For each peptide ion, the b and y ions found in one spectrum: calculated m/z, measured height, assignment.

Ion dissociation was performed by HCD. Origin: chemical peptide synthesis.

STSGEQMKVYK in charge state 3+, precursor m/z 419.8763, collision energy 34
147.113 : 999 y1;
189.087 : 420 b2;
310.176 : 689 y2;
398.723 : 90 y6++;
409.245 : 350 y3;
463.244 : 60 y7++;
491.755 : 310 y8++;
535.271 : 509 y9++;
537.340 : 310 y4;
668.380 : 380 y5;
796.439 : 340 y6;
925.481 : 70 y7;
982.503 : 120 y8;
1069.535 : 40 y9

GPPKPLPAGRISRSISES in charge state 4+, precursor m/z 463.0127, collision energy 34
106.050 : 100 y1;
155.081 : 260 b2;
239.145 : 10 b5++;
252.134 : 30 b3;
380.229 : 40 b4;
420.562 : 70 y12+++;
477.282 : 30 b5;
533.306 : 30 y15+++;
538.986 : 10 b16+++;
546.294 : 50 y10++;
565.656 : 20 y16+++;
581.812 : 220 y11++;
582.000 : 20 b17+++;
590.366 : 60 b6;
630.339 : 829 y12++;
686.881 : 40 y13++;
735.407 : 999 y14++;
799.455 : 40 y15++;
878.458 : 10 y8

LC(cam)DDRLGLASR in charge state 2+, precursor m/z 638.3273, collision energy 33
175.119 : 360 y1;
262.151 : 50 y2;
330.642 : 20 b5++;
333.188 : 50 y3;
387.184 : 20 b6++;
415.695 : 20 b7++;
446.272 : 20 y4;
472.237 : 30 b8++;
503.294 : 80 y5;
507.755 : 20 b9++;
616.378 : 999 y6;
660.277 : 919 b5;
773.361 : 60 b6;
830.383 : 300 b7;
943.467 : 260 b8;
1014.504 : 170 b9;
1101.536 : 140 b10

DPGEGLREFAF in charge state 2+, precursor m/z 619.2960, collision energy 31
166.086 : 739 y1;
213.087 : 450 b2;
237.123 : 370 y2;
270.108 : 420 b3;
363.182 : 10 b7++;
384.192 : 20 y3;
399.151 : 360 b4;
427.704 : 190 b8++;
456.173 : 80 b5;
484.745 : 10 y8++;
501.238 : 220 b9++;
536.757 : 340 b10++;
561.783 : 549 y10++;
569.257 : 60 b6;
669.336 : 200 y5;
725.358 : 30 b7;
782.420 : 130 y6;
839.441 : 999 y7;
854.400 : 170 b8;
968.484 : 280 y8;
1001.469 : 210 b9;
1025.505 : 669 y9;
1072.506 : 230 b10;
1122.558 : 20 y10

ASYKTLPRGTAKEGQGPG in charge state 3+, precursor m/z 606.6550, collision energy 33
159.076 : 100 b2;
173.092 : 639 y2;
230.114 : 410 y3;
358.172 : 20 y4;
415.194 : 30 y5;
450.235 : 30 b4;
459.264 : 30 b8++;
529.273 : 10 y11++;
538.298 : 20 b10++;
551.282 : 60 b5;
573.817 : 60 b11++;
577.799 : 200 y12++;
634.341 : 200 y13++;
637.864 : 20 b12++;
664.366 : 30 b6;
672.331 : 20 y7;
684.865 : 999 y14++;
702.386 : 40 b13++;
730.896 : 50 b14++;
743.368 : 20 y8;
748.913 : 470 y15++;
794.926 : 70 b15++;
823.436 : 70 b16++;
830.444 : 200 y16++;
873.960 : 40 y17++;
901.437 : 20 y10;
1146.627 : 10 b11;
1154.591 : 30 y12;
1267.675 : 20 y13

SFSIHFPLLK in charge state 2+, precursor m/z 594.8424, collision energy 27
147.113 : 440 y1;
235.108 : 370 b2;
260.197 : 210 y2;
322.140 : 350 b3;
373.281 : 30 y3;
377.734 : 300 y6++;
408.706 : 30 b7++;
434.276 : 170 y7++;
435.224 : 30 b4;
465.248 : 30 b8++;
470.334 : 539 y4;
477.792 : 999 y8++;
521.790 : 10 b9++;
551.326 : 210 y9++;
572.283 : 290 b5;
617.402 : 559 y5;
719.351 : 350 b6;
754.461 : 839 y6;
816.404 : 20 b7;
867.545 : 180 y7;
929.488 : 330 b8;
954.577 : 629 y8;
1042.572 : 290 b9

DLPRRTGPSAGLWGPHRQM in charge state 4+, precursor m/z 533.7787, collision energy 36
150.058 : 53 y1;
229.118 : 35 b2;
286.142 : 175 y4++;
319.690 : 18 b5++;
334.668 : 596 y5++;
363.179 : 368 y6++;
398.725 : 18 b7++;
434.218 : 210 y3;
446.224 : 18 y12+++;
456.219 : 140 y7++;
469.921 : 18 b13+++;
482.272 : 35 b4;
490.767 : 53 b9++;
526.286 : 70 b10++;
554.797 : 754 b11++;
566.966 : 18 b16+++;
571.277 : 350 y4;
611.339 : 999 b12++;
618.999 : 70 b17+++;
661.685 : 35 b18+++;
704.378 : 123 b13++;
725.351 : 491 y6;
732.889 : 333 b14++;
911.430 : 53 y7

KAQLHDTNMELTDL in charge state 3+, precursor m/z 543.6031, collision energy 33
110.071 : 100 Imm-H;
132.102 : 819 y1;
200.139 : 40 b2;
247.129 : 649 y2;
328.198 : 40 b3;
347.188 : 30 b6++;
348.177 : 70 y3;
397.711 : 40 b7++;
441.282 : 50 b4;
454.733 : 519 b8++;
520.253 : 529 b9++;
578.341 : 90 b5;
584.774 : 999 b10++;
641.316 : 190 b11++;
691.840 : 30 b12++;
693.368 : 80 b6;
749.354 : 30 b13++;
794.416 : 30 b7;
908.458 : 100 b8;
1039.499 : 60 b9;
1168.542 : 110 b10

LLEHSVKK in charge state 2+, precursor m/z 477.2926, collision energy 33
147.113 : 599 y1;
227.175 : 480 b2;
275.208 : 230 y2;
299.687 : 180 y5++;
356.218 : 40 b3;
364.208 : 170 y6++;
374.276 : 120 y3;
420.751 : 509 y7++;
461.308 : 400 y4;
493.277 : 110 b4;
580.309 : 160 b5;
598.367 : 599 y5;
679.377 : 140 b6;
727.410 : 999 y6;
807.472 : 70 b7;
840.494 : 420 y7

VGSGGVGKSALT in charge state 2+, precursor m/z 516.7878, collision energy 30
120.066 : 999 y1;
157.097 : 589 b2;
233.150 : 300 y2;
244.129 : 240 b3;
301.151 : 130 b4;
358.172 : 270 b5;
395.227 : 20 y9++;
400.717 : 70 b10++;
438.743 : 20 y10++;
467.254 : 20 y11++;
514.262 : 30 b7;
519.314 : 60 y5;
576.335 : 829 y6;
642.357 : 60 b8;
675.404 : 220 y7;
729.389 : 80 b9;
732.425 : 270 y8;
789.446 : 370 y9;
800.426 : 679 b10;
876.479 : 310 y10;
913.510 : 380 b11;
933.500 : 589 y11

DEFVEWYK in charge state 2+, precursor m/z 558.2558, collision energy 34
147.113 : 320 y1;
245.077 : 999 b2;
310.176 : 509 y2;
392.145 : 190 b3;
436.221 : 30 y6++;
491.214 : 20 b4;
496.255 : 440 y3;
625.298 : 599 y4;
724.366 : 569 y5;
871.435 : 659 y6